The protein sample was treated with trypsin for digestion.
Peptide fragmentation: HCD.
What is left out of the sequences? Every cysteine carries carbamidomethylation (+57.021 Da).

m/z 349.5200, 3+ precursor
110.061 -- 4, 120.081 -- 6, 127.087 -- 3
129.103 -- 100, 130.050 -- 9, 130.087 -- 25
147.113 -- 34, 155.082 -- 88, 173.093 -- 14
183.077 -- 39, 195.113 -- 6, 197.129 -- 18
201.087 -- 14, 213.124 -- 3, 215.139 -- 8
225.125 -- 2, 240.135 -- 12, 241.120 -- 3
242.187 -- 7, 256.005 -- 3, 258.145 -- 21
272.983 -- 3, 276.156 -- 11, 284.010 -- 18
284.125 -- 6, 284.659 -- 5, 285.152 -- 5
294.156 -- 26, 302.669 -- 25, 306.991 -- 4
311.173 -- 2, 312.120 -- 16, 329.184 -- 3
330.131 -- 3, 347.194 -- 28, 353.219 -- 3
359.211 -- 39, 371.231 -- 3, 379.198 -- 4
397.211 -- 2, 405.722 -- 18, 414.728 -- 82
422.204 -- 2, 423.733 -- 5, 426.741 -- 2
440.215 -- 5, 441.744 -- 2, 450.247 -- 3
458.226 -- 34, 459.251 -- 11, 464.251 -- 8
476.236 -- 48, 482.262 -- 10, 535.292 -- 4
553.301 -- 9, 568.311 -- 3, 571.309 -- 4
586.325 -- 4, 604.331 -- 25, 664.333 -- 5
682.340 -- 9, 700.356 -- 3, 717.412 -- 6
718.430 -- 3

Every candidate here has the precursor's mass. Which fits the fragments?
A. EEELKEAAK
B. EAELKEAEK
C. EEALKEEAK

Candidate B. b and y ions with a match: 2 for A, 14 for B and 11 for C.

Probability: 0.99
Identified fragments:
129.103: y1-H2O
130.087: y1-NH3
147.113: y1
173.093: a2
183.077: b2-H2O
201.087: b2
242.187: internal-LK
258.145: y2-H2O
276.156: y2
294.156: y5-NH3++
302.669: y5++
312.120: b3-H2O
329.184: y3-H2O
330.131: b3
347.194: y3
353.219: internal-ELK-H2O
359.211: y6++
371.231: internal-ELK
414.728: y7-H2O++
423.733: y7++
450.247: y8-H2O++
458.226: y4-H2O
459.251: y8++
476.236: y4
553.301: b5-H2O
571.309: b5
586.325: y5-H2O
604.331: y5
682.340: b6-H2O
700.356: b6
717.412: y6